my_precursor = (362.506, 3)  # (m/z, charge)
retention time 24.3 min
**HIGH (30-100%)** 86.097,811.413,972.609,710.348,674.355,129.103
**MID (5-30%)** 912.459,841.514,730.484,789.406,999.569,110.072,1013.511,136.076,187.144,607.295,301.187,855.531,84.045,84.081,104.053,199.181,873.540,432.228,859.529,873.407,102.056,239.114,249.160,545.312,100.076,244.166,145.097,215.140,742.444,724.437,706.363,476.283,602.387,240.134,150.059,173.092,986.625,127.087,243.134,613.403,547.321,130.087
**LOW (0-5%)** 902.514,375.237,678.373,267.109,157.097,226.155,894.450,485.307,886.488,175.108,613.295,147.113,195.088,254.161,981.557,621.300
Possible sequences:
* SPRHEVTEM - 0.90
PTMs: none | Calculated mass: 1084.4971 Da | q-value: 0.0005 | Precursor neutral mass: 1084.496 Da | Order not fixed by the main ion series: S1-E5, T7-E8
Peak assignments: 84.045 is imm E-H2O; 102.056 is imm E; 104.053 is imm M; 110.072 is imm H; 150.059 is y1; 157.097 is a2; 607.295 is b5; 678.373 is a6; 706.363 is b6; 789.406 is b7-H2O
Probable second peptide in the scan: ATTHEIMGPK (3+, m/z 362.19): 147.113 is y1; 173.092 is b2; 244.166 is y2; 301.187 is y3; 432.228 is y4; 545.312 is y5; 674.355 is y6; 811.413 is y7; 912.459 is y8; 1013.511 is y9

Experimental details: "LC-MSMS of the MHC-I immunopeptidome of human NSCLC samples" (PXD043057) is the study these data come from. Sample species: Homo sapiens. Sample details: material: lung tumor tissue; clinical group: non-small cell lung carcinoma; extract: MHC class I immunoprecipitation (W6/32), eluted peptides. Digestion enzyme: none used. Measured on orbitrap.